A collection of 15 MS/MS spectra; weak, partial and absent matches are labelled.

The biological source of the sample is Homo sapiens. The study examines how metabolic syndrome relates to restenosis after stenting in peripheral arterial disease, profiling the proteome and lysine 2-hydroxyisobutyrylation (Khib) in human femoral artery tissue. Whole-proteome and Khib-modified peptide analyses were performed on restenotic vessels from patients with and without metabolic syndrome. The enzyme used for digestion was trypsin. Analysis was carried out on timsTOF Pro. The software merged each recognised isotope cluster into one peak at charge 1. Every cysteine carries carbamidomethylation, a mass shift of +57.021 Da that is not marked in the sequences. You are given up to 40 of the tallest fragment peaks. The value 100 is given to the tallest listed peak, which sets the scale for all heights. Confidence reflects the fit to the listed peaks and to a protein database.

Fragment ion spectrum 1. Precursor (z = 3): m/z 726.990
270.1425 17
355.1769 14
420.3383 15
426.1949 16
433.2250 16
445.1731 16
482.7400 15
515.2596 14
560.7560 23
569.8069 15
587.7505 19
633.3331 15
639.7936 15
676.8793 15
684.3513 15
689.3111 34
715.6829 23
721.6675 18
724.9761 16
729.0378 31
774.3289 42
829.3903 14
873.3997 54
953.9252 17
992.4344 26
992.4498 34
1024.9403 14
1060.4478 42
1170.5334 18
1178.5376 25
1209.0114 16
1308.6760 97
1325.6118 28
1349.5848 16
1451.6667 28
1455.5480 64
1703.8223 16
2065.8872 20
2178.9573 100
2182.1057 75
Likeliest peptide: LCFKENAEQGEVDMESHR, 90%
Molecular formula: C89H139N27O33S2 | Bonds covered: 5 of 17 | Order not fixed by the main ion series: C2-E8, G10-E11, D13-R18
Assignments: 560.76 b9++ | 774.33 y6 | 873.40 y7 | 992.45 b8 | 1024.94 y17-NH3++ | 2065.89 y17

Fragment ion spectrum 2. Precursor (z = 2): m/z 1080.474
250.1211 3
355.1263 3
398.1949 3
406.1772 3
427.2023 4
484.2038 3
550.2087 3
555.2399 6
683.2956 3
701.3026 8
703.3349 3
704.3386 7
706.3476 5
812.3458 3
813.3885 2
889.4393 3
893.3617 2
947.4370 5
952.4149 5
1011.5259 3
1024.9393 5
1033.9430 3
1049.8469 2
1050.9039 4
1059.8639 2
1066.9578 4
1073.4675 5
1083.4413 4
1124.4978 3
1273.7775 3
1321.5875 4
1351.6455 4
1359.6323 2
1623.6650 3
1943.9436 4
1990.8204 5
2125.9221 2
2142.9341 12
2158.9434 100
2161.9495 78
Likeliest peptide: IGSGPCEGDYGGPLVCEQHK, 60%
Assignments: 683.30 y5-H2O | 701.30 b7

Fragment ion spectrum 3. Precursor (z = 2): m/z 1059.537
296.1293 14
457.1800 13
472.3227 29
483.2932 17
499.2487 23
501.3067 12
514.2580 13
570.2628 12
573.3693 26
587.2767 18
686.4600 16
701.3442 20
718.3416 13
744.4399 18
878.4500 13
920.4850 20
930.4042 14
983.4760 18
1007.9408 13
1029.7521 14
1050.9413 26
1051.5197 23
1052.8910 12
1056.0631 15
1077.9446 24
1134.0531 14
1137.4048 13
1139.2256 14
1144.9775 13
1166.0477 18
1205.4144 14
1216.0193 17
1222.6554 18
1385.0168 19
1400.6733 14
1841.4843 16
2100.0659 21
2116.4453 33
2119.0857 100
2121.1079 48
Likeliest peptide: LAGQLESM(ox)NDVEELTALLR, 60%
Assignments: 472.32 y4 | 483.29 b5 | 573.37 y5 | 686.46 y6 | 701.34 y12-H2O++

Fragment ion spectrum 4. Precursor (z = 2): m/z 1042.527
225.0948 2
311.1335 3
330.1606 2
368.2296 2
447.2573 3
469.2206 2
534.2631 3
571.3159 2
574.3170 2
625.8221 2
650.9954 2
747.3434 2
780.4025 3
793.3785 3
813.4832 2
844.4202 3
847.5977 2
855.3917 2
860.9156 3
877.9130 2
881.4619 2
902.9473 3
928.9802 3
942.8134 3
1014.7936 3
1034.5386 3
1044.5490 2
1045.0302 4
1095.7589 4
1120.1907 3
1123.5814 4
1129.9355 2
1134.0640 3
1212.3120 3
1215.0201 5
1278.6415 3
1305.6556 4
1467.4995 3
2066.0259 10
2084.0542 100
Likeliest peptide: APIDHGLEQLETWFTAGAK, 90%
Molecular formula: C95H142N24O29 | Bonds covered: 6 of 18 | Order not fixed by the main ion series: A1-D4, G6-Q9, L10-E11, W13-F14, T15-K19
Assignments: 447.26 y5 | 534.26 b5 | 780.40 y7 | 844.42 y15++ | 860.92 b15-H2O++ | 881.46 y8 | 1123.58 y10 | 2084.05 precursor

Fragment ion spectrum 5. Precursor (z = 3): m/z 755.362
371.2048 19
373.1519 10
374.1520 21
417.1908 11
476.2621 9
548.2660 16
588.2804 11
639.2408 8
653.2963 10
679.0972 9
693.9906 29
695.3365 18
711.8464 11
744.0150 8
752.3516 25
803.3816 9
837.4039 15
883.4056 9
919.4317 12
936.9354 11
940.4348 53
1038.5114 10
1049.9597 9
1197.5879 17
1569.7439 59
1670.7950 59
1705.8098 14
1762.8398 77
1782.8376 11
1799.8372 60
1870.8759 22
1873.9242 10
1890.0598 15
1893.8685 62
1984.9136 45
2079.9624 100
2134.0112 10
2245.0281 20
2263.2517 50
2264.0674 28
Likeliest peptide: LAWMGTWEHLVSTGFNQMR, 90%
Molecular formula: C102H150N28O27S2 | Bonds covered: 8 of 18 | Order not fixed by the main ion series: L1-A2, T6-V11, S12-T13, N16-R19
Assignments: 371.20 b3 | 374.15 NQM internal | 417.19 y3-NH3 | 548.27 y4 | 693.99 y17+++ | 695.34 y5 | 752.35 y6 | 940.43 y8 | 1569.74 b14 | 1705.81 y14 | 1762.84 y15 | 1893.87 y16 | 2079.96 y17 | 2264.07 precursor

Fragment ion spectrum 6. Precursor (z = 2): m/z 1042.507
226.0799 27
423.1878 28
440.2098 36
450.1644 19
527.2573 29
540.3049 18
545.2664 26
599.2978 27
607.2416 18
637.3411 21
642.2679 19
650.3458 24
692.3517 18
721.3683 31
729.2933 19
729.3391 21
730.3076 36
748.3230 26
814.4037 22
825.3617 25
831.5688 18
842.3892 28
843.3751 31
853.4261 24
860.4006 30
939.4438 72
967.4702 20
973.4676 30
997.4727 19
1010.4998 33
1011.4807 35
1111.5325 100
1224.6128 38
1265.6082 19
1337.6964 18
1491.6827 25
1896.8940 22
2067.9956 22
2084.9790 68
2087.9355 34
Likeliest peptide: ENITSDSLLTASMASESTVK, 90%
Molecular formula: C85H146N22O36S | Bonds covered: 8 of 19 | Order not fixed by the main ion series: E1-S5, D6-S7, S12-M13, S15-K20
Assignments: 226.08 b2-H2O | 440.21 b4-H2O | 545.27 b5 | 642.27 b6-H2O | 650.35 y6 | 721.37 y7 | 729.29 b7-H2O | 842.39 b8-H2O | 843.38 b8-NH3 | 860.40 b8 | 939.44 y9 | 973.47 b9 | 1010.50 y10 | 1111.53 y11 | 1224.61 y12 | 1337.70 y13

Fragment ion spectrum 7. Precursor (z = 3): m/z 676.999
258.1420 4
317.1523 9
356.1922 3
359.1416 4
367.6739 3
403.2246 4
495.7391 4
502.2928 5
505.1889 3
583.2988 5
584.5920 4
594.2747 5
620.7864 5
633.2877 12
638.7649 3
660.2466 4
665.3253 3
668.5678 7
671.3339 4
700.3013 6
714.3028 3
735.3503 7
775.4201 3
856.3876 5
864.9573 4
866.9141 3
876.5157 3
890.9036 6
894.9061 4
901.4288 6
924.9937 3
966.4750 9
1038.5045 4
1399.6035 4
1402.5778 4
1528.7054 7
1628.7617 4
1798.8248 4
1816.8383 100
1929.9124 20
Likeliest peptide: VLSTTKPFEYETPEMEK, 90%
Molecular formula: C91H141N19O31S | Bonds covered: 7 of 16 | Order not fixed by the main ion series: S3-T4, P7-E11, P13-K17
Assignments: 258.14 y2-H2O | 317.15 y5++ | 367.67 y6++ | 502.29 b5 | 633.29 y5 | 671.33 precursor-NH3+++ | 700.30 y11++ | 856.39 y14-H2O++ | 1399.60 y11 | 1628.76 y13 | 1798.82 y15-H2O | 1816.84 y15 | 1929.91 y16

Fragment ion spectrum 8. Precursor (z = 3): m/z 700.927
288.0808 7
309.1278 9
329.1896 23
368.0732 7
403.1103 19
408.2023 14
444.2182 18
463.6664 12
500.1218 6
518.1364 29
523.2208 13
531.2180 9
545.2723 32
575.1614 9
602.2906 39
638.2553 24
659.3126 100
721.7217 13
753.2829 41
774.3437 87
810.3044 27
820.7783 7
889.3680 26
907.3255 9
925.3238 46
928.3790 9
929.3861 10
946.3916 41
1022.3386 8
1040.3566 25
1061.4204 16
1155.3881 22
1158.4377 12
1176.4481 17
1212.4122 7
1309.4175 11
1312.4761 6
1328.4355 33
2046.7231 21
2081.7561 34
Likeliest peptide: NHGVDDDGDDDGDDGGTDGPR, 98%
Molecular formula: C78H113N27O42 | Bonds covered: 16 of 20 | Order not fixed by the main ion series: N1-G3, G19-R21
Assignments: 309.13 b3 | 329.19 y3 | 403.11 DDDG internal | 408.20 b4 | 444.22 y4 | 523.22 b5 | 531.22 y11++ | 545.27 y5 | 602.29 y6 | 638.26 b6 | 659.31 y7 | 721.72 b14++ | 753.28 b7 | 774.34 y8 | 810.30 b8 | 820.78 b17-NH3++ | 889.37 y9 | 907.33 b9-H2O | 925.32 b9 | 928.38 y10-H2O | 929.39 y10-H2O 13C | 946.39 y10 | 1022.34 b10-H2O | 1040.36 b10 | 1061.42 y11 | 1155.39 b11 | 1158.44 y12-H2O | 1176.45 y12 | 1212.41 b12 | 1309.42 b13-H2O

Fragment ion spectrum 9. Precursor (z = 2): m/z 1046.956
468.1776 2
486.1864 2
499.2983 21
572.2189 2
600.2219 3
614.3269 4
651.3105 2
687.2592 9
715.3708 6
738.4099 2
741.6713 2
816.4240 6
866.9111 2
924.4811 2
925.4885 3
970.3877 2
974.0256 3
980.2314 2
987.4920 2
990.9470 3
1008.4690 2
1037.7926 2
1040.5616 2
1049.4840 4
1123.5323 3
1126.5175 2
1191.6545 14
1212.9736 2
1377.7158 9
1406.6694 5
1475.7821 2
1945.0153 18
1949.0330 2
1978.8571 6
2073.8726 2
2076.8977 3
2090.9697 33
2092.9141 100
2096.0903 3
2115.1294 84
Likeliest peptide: NPDGSESPWCFTTDPNIR, 90%
Molecular formula: C89H129N25O32S | Bonds covered: 8 of 17 | Order not fixed by the main ion series: P2-E6, P8-W9, C10-F11, P15-R18
Assignments: 499.30 y4 | 600.22 b6 | 614.33 y5 | 687.26 b7 | 715.37 y6 | 816.42 y7 | 970.39 b9 | 1123.53 y9 | 1406.67 y11 | 1978.86 y17 | 2092.91 precursor

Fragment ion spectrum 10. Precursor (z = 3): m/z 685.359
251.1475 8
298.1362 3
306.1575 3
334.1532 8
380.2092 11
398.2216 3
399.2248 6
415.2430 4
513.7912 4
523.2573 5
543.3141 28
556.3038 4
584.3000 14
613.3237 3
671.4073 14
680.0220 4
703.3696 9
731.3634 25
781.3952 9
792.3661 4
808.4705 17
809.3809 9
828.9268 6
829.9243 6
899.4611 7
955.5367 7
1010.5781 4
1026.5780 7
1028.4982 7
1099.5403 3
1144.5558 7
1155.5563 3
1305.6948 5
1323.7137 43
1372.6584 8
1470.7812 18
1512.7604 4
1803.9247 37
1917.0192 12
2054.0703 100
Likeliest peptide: HLFWFPAEAFHKPGLEK, 99%
Molecular formula: C102H140N24O22 | Bonds covered: 11 of 16 | Order not fixed by the main ion series: P6-A7, P13-K17
Assignments: 251.15 b2 | 334.15 FW internal | 380.21 b3-H2O | 398.22 b3 | 513.79 y9++ | 543.31 y5 | 556.30 a4 | 584.30 b4 | 671.41 y6 | 703.37 a5 | 731.36 b5 | 808.47 y7 | 828.93 y14++ | 899.46 b7 | 955.54 y8 | 1026.58 y9 | 1028.50 b8 | 1099.54 b9 | 1305.69 y12-H2O | 1323.71 y12 | 1470.78 y13 | 1803.92 y15 | 1917.02 y16 | 2054.07 precursor

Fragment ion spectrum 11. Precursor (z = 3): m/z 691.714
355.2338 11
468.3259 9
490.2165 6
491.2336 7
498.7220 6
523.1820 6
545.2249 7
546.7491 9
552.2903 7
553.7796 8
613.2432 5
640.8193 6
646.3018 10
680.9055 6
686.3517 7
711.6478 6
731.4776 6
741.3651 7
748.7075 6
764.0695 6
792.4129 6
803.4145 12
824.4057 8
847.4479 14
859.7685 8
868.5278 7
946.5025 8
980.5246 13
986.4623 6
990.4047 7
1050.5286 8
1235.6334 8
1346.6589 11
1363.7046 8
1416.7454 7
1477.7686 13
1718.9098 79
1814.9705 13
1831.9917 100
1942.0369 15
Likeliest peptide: IQLLELQLATQHICHQK, 90%
Molecular formula: C91H153N27O26S | Bonds covered: 6 of 16 | Order not fixed by the main ion series: E5-L6, L8-K17
Assignments: 355.23 b3 | 468.33 b4 | 803.41 y13++ | 980.52 y16++ | 1235.63 y10 | 1346.66 y11-NH3 | 1363.70 y11 | 1718.91 y14 | 1814.97 y15-NH3 | 1831.99 y15 | 1942.04 y16-H2O

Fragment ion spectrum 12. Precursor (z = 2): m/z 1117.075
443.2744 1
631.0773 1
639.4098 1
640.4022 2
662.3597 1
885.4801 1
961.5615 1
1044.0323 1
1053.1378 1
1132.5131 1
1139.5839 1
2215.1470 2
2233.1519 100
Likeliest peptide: VAELILHGQEEEKPAQDQAK, 60%
Assignments: 639.41 b6 | 885.48 y8 | 961.56 b9 | 1044.03 b19++ | 2233.15 precursor

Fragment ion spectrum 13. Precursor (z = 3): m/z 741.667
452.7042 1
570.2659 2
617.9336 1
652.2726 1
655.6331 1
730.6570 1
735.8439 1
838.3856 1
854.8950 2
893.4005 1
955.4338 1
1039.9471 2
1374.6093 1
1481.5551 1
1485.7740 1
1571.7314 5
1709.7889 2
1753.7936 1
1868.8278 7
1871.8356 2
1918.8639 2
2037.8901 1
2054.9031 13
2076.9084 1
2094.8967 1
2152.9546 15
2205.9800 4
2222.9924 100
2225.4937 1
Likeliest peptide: APWCHTTNSQVRWEYCK, 90%
Molecular formula: C97H139N29O28S2 | Bonds covered: 7 of 16 | Order not fixed by the main ion series: A1-P2, T7-E14, Y15-C16
Assignments: 652.27 b5 | 735.84 y11++ | 854.90 y13++ | 1571.73 y12 | 1753.79 b14 | 1868.83 y14 | 2037.89 y15-NH3 | 2054.90 y15 | 2076.91 b16 | 2222.99 precursor

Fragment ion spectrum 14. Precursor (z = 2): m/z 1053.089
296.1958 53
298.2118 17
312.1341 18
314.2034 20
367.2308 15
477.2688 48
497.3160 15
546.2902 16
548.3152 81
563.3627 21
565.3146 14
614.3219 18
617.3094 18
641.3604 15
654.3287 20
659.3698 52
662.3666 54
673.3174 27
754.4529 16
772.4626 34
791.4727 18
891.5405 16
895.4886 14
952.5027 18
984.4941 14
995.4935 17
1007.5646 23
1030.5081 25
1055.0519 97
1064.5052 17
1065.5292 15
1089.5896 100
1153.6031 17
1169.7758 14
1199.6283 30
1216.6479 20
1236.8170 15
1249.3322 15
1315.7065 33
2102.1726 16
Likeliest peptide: ITVLYSLVQGQQLNPYLR, 90%
Molecular formula: C97H157N25O27 | Bonds covered: 5 of 17 | Order not fixed by the main ion series: I1-V3, L4-L7, Q9-L13, P15-R18
Assignments: 296.20 b3-H2O | 314.20 b3 | 477.27 TVLY internal | 548.32 y4 | 659.37 b6-H2O | 662.37 y5 | 772.46 b7-H2O | 1199.63 y10-NH3 | 1216.65 y10 | 1315.71 y11

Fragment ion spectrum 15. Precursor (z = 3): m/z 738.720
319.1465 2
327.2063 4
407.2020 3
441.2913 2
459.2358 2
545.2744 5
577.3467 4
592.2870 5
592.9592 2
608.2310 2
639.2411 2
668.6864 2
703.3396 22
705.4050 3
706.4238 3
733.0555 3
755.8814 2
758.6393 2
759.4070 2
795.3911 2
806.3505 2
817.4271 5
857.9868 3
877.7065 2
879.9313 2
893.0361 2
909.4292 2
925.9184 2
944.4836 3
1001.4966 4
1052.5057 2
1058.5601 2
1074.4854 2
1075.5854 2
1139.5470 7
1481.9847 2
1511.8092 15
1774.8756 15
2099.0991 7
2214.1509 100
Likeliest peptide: NVLLHQAGEIWHISASPADR, 90%
Molecular formula: C98H152N30O29 | Bonds covered: 7 of 19 | Order not fixed by the main ion series: N1-L3, A7-I10, W11-I13, S14-A15, S16-R20
Assignments: 327.21 b3 | 545.27 y5 | 577.35 b5 | 703.34 y7 | 705.41 b6 | 733.06 precursor-NH3+++ | 759.41 b7-NH3 | 944.48 y17++ | 1058.56 b10-NH3 | 1075.59 b10 | 1139.55 y10 | 1511.81 b13 | 1774.88 y16 | 2214.15 precursor